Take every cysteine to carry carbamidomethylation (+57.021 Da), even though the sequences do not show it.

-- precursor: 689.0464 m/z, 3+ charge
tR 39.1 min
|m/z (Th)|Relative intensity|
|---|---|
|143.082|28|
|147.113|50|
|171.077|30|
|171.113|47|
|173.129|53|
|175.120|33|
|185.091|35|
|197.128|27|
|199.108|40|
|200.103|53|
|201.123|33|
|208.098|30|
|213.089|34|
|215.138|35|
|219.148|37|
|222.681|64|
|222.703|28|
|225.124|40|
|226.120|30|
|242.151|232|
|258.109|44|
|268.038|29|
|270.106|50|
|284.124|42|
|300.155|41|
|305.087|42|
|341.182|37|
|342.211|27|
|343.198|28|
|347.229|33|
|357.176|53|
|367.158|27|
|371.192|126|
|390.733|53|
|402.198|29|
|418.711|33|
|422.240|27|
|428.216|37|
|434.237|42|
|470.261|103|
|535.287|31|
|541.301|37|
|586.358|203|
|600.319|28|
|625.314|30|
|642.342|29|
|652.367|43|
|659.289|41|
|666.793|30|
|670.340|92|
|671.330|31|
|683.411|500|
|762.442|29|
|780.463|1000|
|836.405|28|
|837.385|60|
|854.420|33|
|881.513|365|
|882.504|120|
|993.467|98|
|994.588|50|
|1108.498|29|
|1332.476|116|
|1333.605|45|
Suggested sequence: IQEVAETTAQITPPPAATVK [very strong]
Modifications: none
Molecular formula: C91H153N23O31
Cleavages seen: 12 of 19
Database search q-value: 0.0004
Order not shown by the fragments: I1-Q2, T7-Q10, P15-A17, T18-V19
Annotated peaks: 780.463 = y(8); 683.411 = y(7); 881.513 = y(9); 242.151 = b(2); 586.358 = y(6); 371.192 = b(3); 470.261 = b(4); 670.340 = b(6); 357.176 = int(QEV); 200.103 = int(AQ); 390.733 = y(8)²⁺; 994.588 = y(10); 147.113 = y(1); 171.113 = int(VA); 258.109 = int(QE); 434.237 = int(PPPAA); 300.155 = int(EVA); 225.124 = b(2)-NH3; 199.108 = int(TP); 428.216 = int(QEVA); 341.182 = int(PAAT); 541.301 = b(5); 215.138 = int(IT); 854.420 = b(8)-H2O; 201.123 = y(4)-NH3²⁺; 347.229 = y(3); 535.287 = int(PPPAAT); 642.342 = a(6); 402.198 = int(TTAQ); 762.442 = y(8)-H2O; 143.082 = int(AA); 343.198 = a(3); 342.211 = y(7)²⁺; 197.128 = int(IT-H2O)

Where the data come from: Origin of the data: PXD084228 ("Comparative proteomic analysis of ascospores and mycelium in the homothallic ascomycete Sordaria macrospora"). The analysed material came from Sordaria macrospora. Sample conditions: genotype: wild type; medium: SWG medium. Enzymatic digestion was performed using trypsin. Instrument: Q Exactive HF; fragmentation: HCD.